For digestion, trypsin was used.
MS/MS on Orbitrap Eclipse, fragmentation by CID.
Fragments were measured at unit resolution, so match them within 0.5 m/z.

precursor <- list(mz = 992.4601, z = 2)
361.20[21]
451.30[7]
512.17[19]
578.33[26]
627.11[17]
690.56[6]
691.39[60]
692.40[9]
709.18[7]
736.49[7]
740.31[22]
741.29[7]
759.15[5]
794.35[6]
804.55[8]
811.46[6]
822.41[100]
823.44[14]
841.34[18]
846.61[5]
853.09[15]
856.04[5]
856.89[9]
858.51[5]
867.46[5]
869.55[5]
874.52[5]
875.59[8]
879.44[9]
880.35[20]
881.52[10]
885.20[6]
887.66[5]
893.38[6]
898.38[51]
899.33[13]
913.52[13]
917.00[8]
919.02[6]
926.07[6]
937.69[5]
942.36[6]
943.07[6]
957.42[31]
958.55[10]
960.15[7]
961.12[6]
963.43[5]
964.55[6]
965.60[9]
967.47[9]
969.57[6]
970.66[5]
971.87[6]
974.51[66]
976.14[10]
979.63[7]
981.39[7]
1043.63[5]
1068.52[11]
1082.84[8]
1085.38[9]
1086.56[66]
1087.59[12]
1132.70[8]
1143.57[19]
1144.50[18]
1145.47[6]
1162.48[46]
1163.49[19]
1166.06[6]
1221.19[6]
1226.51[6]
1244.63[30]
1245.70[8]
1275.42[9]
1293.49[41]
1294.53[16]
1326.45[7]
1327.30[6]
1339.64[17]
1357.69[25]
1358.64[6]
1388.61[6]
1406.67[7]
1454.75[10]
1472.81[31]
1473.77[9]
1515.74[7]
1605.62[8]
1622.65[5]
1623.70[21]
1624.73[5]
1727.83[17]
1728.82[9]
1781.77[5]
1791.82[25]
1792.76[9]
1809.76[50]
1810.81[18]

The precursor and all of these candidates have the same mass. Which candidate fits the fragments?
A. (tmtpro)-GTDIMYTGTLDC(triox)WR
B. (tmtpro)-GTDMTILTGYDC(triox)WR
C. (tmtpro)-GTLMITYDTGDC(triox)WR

A, that is, (tmtpro)-GTDIMYTGTLDC(triox)WR. Series b and y, matched ions: 21 for A, 13 for B and 9 for C.

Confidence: fairly confident
Assignments: 361.20: y2; 512.17: y3; 578.33: b3; 627.11: y4; 691.39: b4; 692.40: b4 isotope; 740.31: y5; 741.29: y5 isotope; 794.35: a5; 804.55: b5-H2O; 822.41: b5; 823.44: b5 isotope; 841.34: y6; 880.35: y7-H2O; 881.52: y7-H2O isotope; 898.38: y7; 899.33: y7 isotope; 957.42: a6; 967.47: b6-H2O; 981.39: y8-H2O; 1068.52: b7-H2O; 1086.56: b7; 1087.59: b7 isotope; 1143.57: b8; 1162.48: y9; 1163.49: y9 isotope; 1226.51: b9-H2O; 1244.63: b9; 1245.70: b9 isotope; 1275.42: y10-H2O; 1293.49: y10; 1294.53: y10 isotope; 1339.64: b10-H2O; 1357.69: b10; 1358.64: b10 isotope; 1388.61: y11-H2O; 1406.67: y11; 1454.75: b11-H2O; 1472.81: b11; 1473.77: b11 isotope; 1622.65: y13; 1623.70: b12; 1624.73: b12 isotope; 1781.77: a13; 1791.82: b13-H2O; 1792.76: b13-H2O isotope; 1809.76: b13; 1810.81: b13 isotope